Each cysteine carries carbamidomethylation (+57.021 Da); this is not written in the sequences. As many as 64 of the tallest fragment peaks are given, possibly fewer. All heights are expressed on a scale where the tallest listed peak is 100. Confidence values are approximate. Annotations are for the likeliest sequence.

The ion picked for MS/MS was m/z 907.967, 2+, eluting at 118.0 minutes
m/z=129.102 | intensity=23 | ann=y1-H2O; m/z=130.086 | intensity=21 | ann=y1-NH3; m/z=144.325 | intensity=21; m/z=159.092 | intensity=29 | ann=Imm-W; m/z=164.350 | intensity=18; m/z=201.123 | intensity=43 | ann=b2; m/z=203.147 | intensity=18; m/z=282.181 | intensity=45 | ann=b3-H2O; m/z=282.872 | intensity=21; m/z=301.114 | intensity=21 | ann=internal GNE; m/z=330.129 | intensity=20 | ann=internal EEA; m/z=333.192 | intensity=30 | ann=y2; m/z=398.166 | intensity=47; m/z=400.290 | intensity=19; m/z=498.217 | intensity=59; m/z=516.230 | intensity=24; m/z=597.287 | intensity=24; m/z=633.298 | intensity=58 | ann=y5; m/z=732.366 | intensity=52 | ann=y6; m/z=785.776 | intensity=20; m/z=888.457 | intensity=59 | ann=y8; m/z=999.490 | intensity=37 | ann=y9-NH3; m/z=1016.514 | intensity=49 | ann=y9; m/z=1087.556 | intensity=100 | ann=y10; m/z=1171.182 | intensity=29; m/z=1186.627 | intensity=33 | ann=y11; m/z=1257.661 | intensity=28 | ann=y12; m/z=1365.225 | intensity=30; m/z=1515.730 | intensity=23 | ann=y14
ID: LSVEEAVAQGVVGNEWK, 99%
Elemental formula: C80H127N21O27; Matched intensity: 67%; Backbone bonds with an ion: 10 of 16; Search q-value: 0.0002; Organism: Sparus aurata; Order taken from the database: L1-S2, G10-V11, G13-E15, W16-K17

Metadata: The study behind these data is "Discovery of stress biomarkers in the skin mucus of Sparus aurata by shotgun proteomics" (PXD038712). The sample originates from Sparus aurata. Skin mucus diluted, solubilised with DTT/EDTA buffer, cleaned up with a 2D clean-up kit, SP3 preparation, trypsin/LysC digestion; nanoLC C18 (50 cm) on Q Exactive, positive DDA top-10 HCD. Sample conditions: material: skin mucus; treatment: hypoxia. The proteins underwent trypsin digestion. Instrument of acquisition: Q Exactive.